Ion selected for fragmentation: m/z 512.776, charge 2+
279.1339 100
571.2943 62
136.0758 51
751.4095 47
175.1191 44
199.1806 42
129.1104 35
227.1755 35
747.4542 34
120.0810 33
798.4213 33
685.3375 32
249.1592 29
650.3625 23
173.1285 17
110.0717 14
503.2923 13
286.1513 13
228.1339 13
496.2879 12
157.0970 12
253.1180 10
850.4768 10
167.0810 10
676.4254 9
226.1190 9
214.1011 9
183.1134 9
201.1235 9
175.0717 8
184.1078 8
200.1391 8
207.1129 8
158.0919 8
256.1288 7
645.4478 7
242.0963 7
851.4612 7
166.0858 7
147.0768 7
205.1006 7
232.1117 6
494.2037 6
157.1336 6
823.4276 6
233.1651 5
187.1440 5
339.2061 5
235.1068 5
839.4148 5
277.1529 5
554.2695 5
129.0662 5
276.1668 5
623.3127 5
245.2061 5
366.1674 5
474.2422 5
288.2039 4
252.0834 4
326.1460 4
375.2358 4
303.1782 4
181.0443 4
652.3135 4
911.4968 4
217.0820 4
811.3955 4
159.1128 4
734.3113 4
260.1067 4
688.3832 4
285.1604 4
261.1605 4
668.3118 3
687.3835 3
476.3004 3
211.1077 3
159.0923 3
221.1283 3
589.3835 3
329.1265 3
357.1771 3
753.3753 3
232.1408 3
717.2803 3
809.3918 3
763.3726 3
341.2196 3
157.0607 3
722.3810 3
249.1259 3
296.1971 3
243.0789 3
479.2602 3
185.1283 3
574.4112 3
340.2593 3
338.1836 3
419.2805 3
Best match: SSVTFQVTR
Estimated probability: 0.99
Alternatives: none
Mods: none; Chemical formula: C44H73N13O15; Matched intensity: 20%; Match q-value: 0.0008; Protein's organism: Homo sapiens; Specificity: one end was not made by the enzyme
Fragment assignments: 751.4095 = y6; 175.1191 = y1; 120.0810 = imm. F; 650.3625 = y5; 503.2923 = y4; 850.4768 = y7; 175.0717 = b2; 158.0919 = y1-NH3; 256.1288 = b3-H2O; 147.0768 = a2; 276.1668 = y2; 375.2358 = y3; 357.1771 = b4-H2O; 157.0607 = b2-H2O

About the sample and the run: The sample comes from Homo sapiens. Recorded for this sample: material: brain tissue, entorhinal cortex; clinical group: Alzheimer's disease (Braak stage III-IV); extract: NAS-d3 chemical acetylation, unenriched peptides (global proteome and acetylome). Digestion enzyme: trypsin. Tandem mass spectra were obtained on Q Exactive HF by means of HCD fragmentation.